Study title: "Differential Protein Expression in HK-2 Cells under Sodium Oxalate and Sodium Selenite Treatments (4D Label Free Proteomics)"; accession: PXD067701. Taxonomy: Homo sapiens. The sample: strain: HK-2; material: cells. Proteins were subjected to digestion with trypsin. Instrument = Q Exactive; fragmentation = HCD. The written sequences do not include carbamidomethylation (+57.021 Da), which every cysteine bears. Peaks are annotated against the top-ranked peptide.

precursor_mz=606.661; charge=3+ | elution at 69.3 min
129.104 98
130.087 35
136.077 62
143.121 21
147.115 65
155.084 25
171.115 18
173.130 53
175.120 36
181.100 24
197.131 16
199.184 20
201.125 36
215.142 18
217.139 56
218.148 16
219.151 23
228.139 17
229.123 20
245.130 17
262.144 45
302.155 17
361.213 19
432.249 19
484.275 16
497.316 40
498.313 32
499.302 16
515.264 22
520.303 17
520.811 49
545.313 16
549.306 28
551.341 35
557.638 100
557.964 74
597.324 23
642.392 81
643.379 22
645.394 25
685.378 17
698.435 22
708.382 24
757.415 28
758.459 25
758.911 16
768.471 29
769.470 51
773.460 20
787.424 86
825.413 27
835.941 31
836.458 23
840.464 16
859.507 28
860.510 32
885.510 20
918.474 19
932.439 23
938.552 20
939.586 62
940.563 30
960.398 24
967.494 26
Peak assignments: 147.115 (y1 +K); 262.144 (y2 +D); 361.213 (y3 +V); 432.249 (y4 +A); 642.392 (y6 +PL); 757.415 (y7 +D); 885.510 (y8 +K); 685.378 (y12^2); 758.911 (y13^2 +F); 787.424 (y14^2 +G); 835.941 (y15^2 +P); 557.638 (y15^3); 245.130 (b2 +FP); 302.155 (b3 +G); 129.104 (y1-H2O); 130.087 (y1-NH3); 217.139 (a2)
Rank 1: FPGFLENQKDPLAVDK
Assignment confidence: 99%
Mods: none
Elemental formula: C84H128N20O25
Monoisotopic mass: 1816.9359 Da
Share of listed intensity explained: 36%
Backbone bonds with an ion: 11 of 15
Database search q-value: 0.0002
Species: Homo sapiens
Observed mass: 1816.961 Da
Termini: one end was not made by the enzyme
Residues the ladder does not order: L5-Q8, P11-L12